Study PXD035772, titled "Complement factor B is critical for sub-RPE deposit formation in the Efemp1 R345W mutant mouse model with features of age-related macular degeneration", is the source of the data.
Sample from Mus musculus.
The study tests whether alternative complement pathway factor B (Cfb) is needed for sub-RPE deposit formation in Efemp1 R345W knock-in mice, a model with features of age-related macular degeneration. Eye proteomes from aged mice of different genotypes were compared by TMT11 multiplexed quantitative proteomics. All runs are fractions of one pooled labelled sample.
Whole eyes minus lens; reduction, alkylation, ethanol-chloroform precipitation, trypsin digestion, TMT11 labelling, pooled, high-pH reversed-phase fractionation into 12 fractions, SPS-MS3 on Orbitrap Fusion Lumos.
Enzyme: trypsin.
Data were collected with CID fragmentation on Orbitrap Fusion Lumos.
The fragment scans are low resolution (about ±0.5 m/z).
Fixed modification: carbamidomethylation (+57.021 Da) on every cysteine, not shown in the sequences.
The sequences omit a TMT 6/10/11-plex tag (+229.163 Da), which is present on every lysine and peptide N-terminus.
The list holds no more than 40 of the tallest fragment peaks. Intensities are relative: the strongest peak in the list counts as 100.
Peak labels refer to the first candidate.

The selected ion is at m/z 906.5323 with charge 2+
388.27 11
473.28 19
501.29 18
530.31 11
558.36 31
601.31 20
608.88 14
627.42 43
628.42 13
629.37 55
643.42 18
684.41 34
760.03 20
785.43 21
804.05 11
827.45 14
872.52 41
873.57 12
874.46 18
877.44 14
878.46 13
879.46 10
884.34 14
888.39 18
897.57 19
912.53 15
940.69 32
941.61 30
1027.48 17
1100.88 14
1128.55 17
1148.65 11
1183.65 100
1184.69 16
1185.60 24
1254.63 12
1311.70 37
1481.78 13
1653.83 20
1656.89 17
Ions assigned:
y10 1183.65
b5 629.37
y4 627.42
y7 872.52
y12 1311.70
y5 684.41
b8 940.69
b4 558.36
b11 1185.60
y6 785.43
a5 601.31
a3 473.28
parent-18^2 897.57
b3 501.29
b10 1128.55
b9 1027.48
y10 13C 1184.69
a8 912.53
b7 827.45
y4 13C 628.42
y14 1481.78
y11 1254.63
y7 13C 873.57
y3 530.31
b2 388.27
ID: TGIGAPTISTGPPGK (firm)
Mods: only the fixed ones
Molecular formula: C75[13C]8H140N18[15N]2O24
Calculated mass: 1811.0558 Da
Precursor mass error: -3.2 ppm
Share of listed intensity explained: 73%
Bonds covered: 11 of 14
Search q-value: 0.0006
From protein: Chitinase-like protein 3 (Chil3, O35744)
Residues: 279-293
Taxon: Mus musculus
Residues the ladder does not order: P6-T7, P13-K15